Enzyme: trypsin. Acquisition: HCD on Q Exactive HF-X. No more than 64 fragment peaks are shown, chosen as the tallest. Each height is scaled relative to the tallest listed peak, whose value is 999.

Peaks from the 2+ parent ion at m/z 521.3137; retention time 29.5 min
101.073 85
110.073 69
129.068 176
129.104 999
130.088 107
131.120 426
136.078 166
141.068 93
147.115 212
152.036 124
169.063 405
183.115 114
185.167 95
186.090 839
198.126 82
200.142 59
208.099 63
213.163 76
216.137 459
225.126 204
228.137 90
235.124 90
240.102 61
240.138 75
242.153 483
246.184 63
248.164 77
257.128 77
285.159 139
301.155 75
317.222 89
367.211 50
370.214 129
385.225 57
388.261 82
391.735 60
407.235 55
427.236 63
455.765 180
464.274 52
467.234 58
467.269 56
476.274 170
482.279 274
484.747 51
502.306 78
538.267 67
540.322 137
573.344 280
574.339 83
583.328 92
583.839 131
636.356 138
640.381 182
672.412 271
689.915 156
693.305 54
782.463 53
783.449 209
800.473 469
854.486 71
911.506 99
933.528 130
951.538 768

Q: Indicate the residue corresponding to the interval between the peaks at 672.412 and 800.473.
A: gap=128.061; residue=glutamine (Q); residue mass=128.059

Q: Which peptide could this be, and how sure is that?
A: LQQVANAAVK (99%)

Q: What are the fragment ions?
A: {"101.073": "Q immonium", "129.104": "y(1)-H2O", "130.088": "y(1)-NH3", "147.115": "y(1)", "225.126": "b(2)-NH3", "242.153": "b(2)", "246.184": "y(2)", "257.128": "int(ANA)", "317.222": "y(3)", "370.214": "b(3)", "388.261": "y(4)", "427.236": "int(QQVA)", "502.306": "y(5)", "540.322": "b(5)", "573.344": "y(6)", "636.356": "b(6)-H2O", "672.412": "y(7)", "783.449": "y(8)-NH3", "800.473": "y(8)", "911.506": "y(9)-NH3"}
Probably mixed in: GQVLSKPGTITPHTK, charge 3, m/z 521.97; its peaks: b(2) 186.090, y(2) 248.164, b(3) 285.159, y(3) 385.225, y(4) 482.279, y(5) 583.328, y(8) 854.486, y(9) 951.538